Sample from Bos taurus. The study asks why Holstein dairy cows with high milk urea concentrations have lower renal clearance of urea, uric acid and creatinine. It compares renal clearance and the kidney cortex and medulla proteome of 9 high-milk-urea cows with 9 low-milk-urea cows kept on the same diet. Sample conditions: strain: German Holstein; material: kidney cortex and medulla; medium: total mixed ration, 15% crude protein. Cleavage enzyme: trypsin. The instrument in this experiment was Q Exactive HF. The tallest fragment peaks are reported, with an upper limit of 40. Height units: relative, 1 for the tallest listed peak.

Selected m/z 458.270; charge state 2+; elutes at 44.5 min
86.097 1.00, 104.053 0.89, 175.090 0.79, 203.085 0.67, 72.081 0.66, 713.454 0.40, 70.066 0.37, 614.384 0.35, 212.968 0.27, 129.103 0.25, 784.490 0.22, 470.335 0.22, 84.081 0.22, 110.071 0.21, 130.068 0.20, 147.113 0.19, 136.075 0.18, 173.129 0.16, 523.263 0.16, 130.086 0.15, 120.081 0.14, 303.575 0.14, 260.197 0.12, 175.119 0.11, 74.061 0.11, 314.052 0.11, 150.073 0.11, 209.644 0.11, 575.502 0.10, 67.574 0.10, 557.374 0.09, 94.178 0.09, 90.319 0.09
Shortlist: {"MAVGSPLLK": "99%"}
Modified residues: none
Calculated monoisotopic mass: 914.5259 Da
Share of listed intensity explained: 73%
Bonds covered: 7 of 8
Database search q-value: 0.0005
From protein: Large ribosomal subunit protein mL66 (MRPS18A, P82919)
Residues: 174-182
Protein's organism: Bos taurus
Precursor neutral mass: 914.525 Da
Stretches of unproven order: P6-L7
Ion assignments: 147.113 y1 | 260.197 y2 | 470.335 y4 | 557.374 y5 | 614.384 y6 | 713.454 y7 | 784.490 y8 | 203.085 b2 | 129.103 y1-H2O | 130.086 y1-NH3 | 175.090 a2 | 70.066 immonium P | 72.081 immonium V | 84.081 immonium K-NH3 | 86.097 immonium L/I | 104.053 immonium M